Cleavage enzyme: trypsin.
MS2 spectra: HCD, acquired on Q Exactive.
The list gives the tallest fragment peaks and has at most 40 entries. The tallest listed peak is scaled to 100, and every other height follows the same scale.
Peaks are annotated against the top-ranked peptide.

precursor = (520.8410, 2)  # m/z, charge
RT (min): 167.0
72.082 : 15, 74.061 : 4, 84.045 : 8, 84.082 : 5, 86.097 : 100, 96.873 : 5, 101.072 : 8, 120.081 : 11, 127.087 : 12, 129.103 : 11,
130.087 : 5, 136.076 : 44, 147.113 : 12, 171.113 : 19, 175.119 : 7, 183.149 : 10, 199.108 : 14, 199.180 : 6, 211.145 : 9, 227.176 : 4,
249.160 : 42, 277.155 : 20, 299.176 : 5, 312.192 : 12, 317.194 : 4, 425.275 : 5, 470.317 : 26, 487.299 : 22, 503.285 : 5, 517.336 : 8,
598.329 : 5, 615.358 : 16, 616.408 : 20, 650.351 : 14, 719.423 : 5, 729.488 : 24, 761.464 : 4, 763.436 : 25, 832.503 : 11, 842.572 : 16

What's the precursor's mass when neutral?
Neutral mass = 2 × (m/z − 1.00728) = 1039.667 Da.

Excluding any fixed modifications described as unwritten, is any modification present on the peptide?
None to report.

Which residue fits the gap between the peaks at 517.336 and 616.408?
The residue mass of valine (V) is 99.068, which matches the gap of 99.072.

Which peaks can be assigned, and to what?
m/z 147.11: y1
m/z 517.34: y5
m/z 616.41: y6
m/z 729.49: y7
m/z 842.57: y8
m/z 470.32: y9 2+
m/z 199.11: b2
m/z 312.19: b3
m/z 425.28: b4
m/z 129.10: y1-H2O
m/z 130.09: y1-NH3
m/z 74.06: a1
m/z 171.11: a2
m/z 183.15: internal PL-CO
m/z 199.18: internal LL-CO
m/z 211.15: internal PL
m/z 227.18: internal LL
m/z 72.08: Imm-V
m/z 84.08: Imm-K-NH3
m/z 86.10: Imm-L/I

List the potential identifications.
TPLLVSALVK - 0.99

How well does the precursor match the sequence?
The calculated value is m/z 520.8393, and the resulting error is +3.2 ppm.